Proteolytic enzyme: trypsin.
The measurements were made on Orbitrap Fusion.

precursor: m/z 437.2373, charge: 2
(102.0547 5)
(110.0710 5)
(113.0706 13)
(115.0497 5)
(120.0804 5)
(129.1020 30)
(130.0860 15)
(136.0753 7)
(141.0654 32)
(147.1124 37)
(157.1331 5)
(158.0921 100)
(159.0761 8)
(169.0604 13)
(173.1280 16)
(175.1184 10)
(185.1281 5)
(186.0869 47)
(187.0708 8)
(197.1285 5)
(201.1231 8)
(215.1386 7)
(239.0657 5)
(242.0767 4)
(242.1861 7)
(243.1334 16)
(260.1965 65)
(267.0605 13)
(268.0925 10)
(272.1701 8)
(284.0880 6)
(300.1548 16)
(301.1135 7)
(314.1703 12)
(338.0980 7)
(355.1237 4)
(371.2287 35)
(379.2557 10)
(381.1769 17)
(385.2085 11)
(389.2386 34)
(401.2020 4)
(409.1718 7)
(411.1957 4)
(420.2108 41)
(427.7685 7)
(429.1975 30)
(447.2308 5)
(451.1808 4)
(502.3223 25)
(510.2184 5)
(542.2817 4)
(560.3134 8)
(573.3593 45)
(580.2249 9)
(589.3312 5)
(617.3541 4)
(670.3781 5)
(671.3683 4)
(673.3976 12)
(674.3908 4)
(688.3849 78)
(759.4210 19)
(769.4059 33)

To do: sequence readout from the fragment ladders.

Taking the precursor at m/z 437.2373 with its charge of 2+, we get a neutral mass of 872.460 Da.

The y ladder begins at 19.018 (water plus a proton) and is read from the C-terminus:
y1 147.1124: +128.0946 = K
y2 260.1965: +113.0841 = L/I
y3 389.2386: +129.0421 = E
y4 502.3223: +113.0837 = L/I
y5 573.3593: +71.0370 = A
y6 688.3849: +115.0256 = D
y7 759.4210: +71.0361 = A
MH+ - last y ion: 114.05 = N

b series, reading in from the N-terminus, initial value a proton (1.007):
b2 186.0869: +185.0796 = a gap that could be A + N, or G + Q
b3 301.1135: +115.0266 = D

This spectrum was matched to NADAIEIK, which has a computed mass of 872.460 Da. Telling L from I takes more than these masses.

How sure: 0.99
Labelled peaks: 102.0547 E immonium; 129.1020 y1-H2O; 130.0860 y1-NH3; 147.1124 y1; 157.1331 int. AI-CO; 158.0921 a2; 159.0761 int. AD-CO; 169.0604 b2-NH3; 185.1281 int. AI; 186.0869 b2; 187.0708 int. AD; 215.1386 int. IE-CO; 242.1861 y2-H2O; 243.1334 int. IE; 260.1965 y2; 284.0880 b3-NH3; 300.1548 int. DAI; 301.1135 b3; 314.1703 int. AIE; 355.1237 b4-NH3; 371.2287 y3-H2O; 389.2386 y3; 429.1975 int. DAIE; 502.3223 y4; 573.3593 y5; 670.3781 y6-H2O; 688.3849 y6; 759.4210 y7